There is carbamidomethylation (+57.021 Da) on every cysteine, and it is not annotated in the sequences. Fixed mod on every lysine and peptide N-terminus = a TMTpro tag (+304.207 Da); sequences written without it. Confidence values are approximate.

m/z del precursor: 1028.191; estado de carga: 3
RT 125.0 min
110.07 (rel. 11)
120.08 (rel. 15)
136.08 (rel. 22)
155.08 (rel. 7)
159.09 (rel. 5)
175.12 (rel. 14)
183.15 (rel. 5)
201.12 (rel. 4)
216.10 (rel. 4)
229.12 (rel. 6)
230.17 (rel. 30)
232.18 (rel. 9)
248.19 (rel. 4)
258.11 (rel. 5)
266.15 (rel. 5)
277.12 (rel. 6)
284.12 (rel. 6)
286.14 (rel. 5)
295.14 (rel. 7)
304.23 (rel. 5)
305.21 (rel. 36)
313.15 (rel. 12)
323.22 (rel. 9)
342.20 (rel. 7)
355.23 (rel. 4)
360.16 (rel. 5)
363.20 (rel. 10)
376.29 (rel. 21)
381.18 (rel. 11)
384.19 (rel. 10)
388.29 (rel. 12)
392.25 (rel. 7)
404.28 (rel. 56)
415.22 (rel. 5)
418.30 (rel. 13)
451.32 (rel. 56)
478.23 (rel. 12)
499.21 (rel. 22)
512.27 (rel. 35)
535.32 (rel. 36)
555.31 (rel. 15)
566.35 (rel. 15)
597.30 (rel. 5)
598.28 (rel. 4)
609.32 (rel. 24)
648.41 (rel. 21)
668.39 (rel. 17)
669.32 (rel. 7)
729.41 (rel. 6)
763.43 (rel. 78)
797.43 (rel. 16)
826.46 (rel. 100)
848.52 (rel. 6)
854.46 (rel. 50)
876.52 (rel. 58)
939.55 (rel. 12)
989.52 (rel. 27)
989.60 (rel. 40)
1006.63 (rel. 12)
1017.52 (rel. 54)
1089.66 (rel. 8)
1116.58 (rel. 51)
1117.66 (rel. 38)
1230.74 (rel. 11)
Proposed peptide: SYIEGYVPSQADVAVFEAVSGPPPADL
Confidence: high
Modifications: only the fixed ones | Formula: C135[13C]7H213N29[15N]2O45 | Theoretical neutral mass: 3081.5507 Da | Bond coverage: 10 of 26 | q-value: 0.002 | Protein match: Elongation factor 1-beta (Eef1b, O70251) | Species: Mus musculus | Precursor neutral mass: 3081.551 Da
Peak identities:
- 826.46: a5
- 1017.52: b6
- 1116.58: b7
- 854.46: b5
- 305.21: intact tag
- 512.27: y5
- 989.52: a6
- 609.32: y6
- 499.21: int(PSQAD)
- 136.08: Imm-Y
- 668.39: b3
- 797.43: b4
- 555.31: b2
- 120.08: Imm-F
- 478.23: int(PPPAD)
- 313.15: int(PSQ)
- 381.18: int(PPAD)
- 363.20: int(PPPA)
- 384.19: int(PSQA)
- 295.14: int(PSQ-H2O)
- 392.25: b1
- 284.12: int(PAD)
- 229.12: y2-H2O
- 415.22: y4
- 266.15: int(PPA)
- 286.14: int(ADV)
- 598.28: int(PSQADV)

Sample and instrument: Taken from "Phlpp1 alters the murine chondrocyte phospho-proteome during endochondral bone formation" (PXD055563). Sample: Mus musculus. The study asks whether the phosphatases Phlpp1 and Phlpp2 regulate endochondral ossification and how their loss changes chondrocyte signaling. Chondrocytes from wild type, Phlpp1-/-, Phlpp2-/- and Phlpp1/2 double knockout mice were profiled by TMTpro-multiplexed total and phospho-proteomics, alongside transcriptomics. Sample details: material: chondrocytes; extract: total protein (unenriched); fraction: 09. The digest was prepared with trypsin. The instrument used was Orbitrap Fusion Lumos.